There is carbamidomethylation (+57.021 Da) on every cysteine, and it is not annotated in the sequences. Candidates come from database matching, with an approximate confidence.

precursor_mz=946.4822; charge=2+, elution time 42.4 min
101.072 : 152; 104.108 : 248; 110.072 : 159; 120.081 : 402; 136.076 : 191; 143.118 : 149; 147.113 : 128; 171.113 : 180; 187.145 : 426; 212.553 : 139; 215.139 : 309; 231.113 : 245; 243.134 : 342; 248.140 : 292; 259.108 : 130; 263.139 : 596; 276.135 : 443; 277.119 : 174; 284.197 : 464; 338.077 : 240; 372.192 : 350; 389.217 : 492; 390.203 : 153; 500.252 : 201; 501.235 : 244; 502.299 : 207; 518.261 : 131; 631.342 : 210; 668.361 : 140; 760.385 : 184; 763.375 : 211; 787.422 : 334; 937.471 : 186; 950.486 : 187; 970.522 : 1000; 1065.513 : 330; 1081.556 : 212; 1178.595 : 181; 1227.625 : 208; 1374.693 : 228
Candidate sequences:
1. QFLEFEQPIEELNQK | confident
Modified residues: none
Formula: C86H130N20O28
Theoretical neutral mass: 1890.9363 Da
Error: +7.1 ppm
Matched intensity: 59%
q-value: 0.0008
Order not shown by the fragments: Q1-F2, E6-Q7, P8-I9, L12-Q14
Peak annotations: 101.072 a1 | 120.081 Imm-F | 147.113 y1 | 215.139 internal LE-CO | 243.134 internal LE | 248.140 a2 | 259.108 b2-NH3 | 276.135 b2 | 277.119 internal EF | 372.192 b3-NH3 | 389.217 b3 | 390.203 internal FLE | 500.252 b4-H2O | 501.235 b4-NH3 | 502.299 y4 | 518.261 b4 | 631.342 y5 | 760.385 y6 | 937.471 precursor-H2O++ | 970.522 y8 | 1081.556 y9-NH3 | 1227.625 y10 | 1374.693 y11

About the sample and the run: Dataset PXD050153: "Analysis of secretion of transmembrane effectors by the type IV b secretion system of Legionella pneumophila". This sample is of Legionella pneumophila origin. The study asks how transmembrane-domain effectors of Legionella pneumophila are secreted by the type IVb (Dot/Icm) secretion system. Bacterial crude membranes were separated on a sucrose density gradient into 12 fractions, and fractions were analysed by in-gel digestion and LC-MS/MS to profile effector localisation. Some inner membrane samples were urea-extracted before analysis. Protease for the digest: trypsin. MS/MS on Q Exactive, fragmentation by HCD.